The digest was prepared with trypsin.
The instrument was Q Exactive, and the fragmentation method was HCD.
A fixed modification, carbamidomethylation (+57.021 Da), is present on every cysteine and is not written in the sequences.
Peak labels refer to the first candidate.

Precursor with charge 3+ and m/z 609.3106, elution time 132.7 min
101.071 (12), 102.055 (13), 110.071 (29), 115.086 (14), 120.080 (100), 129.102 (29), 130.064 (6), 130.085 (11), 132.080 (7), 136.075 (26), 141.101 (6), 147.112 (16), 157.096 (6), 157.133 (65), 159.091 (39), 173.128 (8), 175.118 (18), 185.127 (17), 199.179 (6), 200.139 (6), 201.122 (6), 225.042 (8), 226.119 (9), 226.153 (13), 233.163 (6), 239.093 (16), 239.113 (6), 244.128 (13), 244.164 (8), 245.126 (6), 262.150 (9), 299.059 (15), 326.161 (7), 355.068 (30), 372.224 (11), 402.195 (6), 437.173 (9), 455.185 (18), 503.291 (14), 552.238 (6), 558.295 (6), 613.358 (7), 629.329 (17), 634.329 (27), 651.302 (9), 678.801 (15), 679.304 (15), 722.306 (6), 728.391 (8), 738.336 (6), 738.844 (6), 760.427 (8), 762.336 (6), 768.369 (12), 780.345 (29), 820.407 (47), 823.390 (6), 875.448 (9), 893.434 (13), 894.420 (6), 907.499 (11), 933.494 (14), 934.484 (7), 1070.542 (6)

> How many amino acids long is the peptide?
Peptide length = 15 residues.

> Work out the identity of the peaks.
[(175.118, "y1 +R"), (262.150, "y2 +S"), (503.291, "y4 +QL"), (634.329, "y5 +M"), (820.407, "y6 +W"), (933.494, "y7 +I"), (239.113, "b2 +HT"), (455.185, "b4 +SE"), (552.238, "b5 +P"), (651.302, "b6 +V"), (326.161, "b6^2+"), (780.345, "b7 +E"), (893.434, "b8 +I"), (245.126, "y2-NH3"), (402.195, "y6-NH3^2+"), (629.329, "y10-NH3^2+"), (437.173, "b4-H2O"), (762.336, "b7-H2O"), (101.071, "imm Q"), (102.055, "imm E"), (110.071, "imm H"), (159.091, "imm W")]

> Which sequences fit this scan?
  HTSEPVEIIWMQLSR (0.99)

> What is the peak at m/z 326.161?
For m/z 326.161, the assignment is b6^2+: the first 6 residues (HTSEPV), charge 2+.